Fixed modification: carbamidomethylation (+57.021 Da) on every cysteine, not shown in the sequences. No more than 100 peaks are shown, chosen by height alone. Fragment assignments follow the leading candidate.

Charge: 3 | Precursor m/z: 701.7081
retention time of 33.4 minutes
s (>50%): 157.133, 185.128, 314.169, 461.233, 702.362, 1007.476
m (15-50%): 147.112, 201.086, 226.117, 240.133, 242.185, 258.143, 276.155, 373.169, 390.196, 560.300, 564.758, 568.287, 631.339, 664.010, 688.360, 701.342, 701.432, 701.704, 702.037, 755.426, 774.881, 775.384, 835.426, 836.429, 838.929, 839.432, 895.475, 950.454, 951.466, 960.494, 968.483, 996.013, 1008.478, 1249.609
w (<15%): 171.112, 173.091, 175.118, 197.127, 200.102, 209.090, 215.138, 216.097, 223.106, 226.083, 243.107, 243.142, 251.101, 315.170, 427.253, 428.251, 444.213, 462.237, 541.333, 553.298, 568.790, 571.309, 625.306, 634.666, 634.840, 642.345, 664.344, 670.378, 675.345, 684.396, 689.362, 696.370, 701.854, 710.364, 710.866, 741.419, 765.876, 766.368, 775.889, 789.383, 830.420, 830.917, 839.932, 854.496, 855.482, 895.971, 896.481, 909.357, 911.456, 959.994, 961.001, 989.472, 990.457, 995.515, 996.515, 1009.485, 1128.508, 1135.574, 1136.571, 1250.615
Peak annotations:
185.128  b2
314.169  b3
1007.476  y10
157.133  a2
461.233  y4
688.360  y7
835.426  y8
390.196  y3
1008.478  y10 isotope
201.086  internal-AE
147.112  y1
560.300  y5
838.929  y16++
258.143  y2-H2O
774.881  y15++
839.432  y16++ isotope
950.454  y9
702.037  p+++ isotope
242.185  internal-LK
775.384  y15++ isotope
701.704  p+++
951.466  y9 isotope
276.155  y2
1249.609  y12
373.169  y3-NH3
664.010  y19+++
568.287  y11++
755.426  b7
836.429  y8 isotope
996.013  y19++ isotope
895.475  y17++
631.339  y6
960.494  y18++ isotope
710.364  y14++
684.396  b6
664.344  y19+++ isotope
243.142  internal-NK
428.251  internal-KEAV
854.496  b8
1135.574  y11
689.362  y7 isotope
959.994  y18++
171.112  internal-AV
895.971  y17++ isotope
427.253  b4
315.170  b3 isotope
995.515  y19++
766.368  y15-NH3++
710.866  y14++ isotope
839.932  y16++ 2nd isotope
625.306  y12++
462.237  y4 isotope
1250.615  y12 isotope
996.515  y19++ 2nd isotope
765.876  y15-H2O++
634.840  b12++
173.091  internal-AE-CO
1009.485  y10 2nd isotope
989.472  y10-H2O
830.420  y16-NH3++
568.790  y11++ isotope
961.001  y18++ 2nd isotope
990.457  y10-NH3
775.889  y15++ 2nd isotope
830.917  y16-NH3++ isotope
1136.571  y11 isotope
What it could be:
  IAELKEAVNKGDFGAVANEK | almost certain
Calculated monoisotopic mass: 2102.1008 Da | Precursor mass error: +0.8 ppm | Matched intensity: 76% | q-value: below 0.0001 | Species: Phaeodactylum tricornutum | Observed mass: 2102.102 Da

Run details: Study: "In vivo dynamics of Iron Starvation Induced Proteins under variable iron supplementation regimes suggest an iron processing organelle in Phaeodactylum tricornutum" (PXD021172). Source organism: Phaeodactylum tricornutum. Sample details: material: cells. The protease used was trypsin. Recorded on Q Exactive Plus.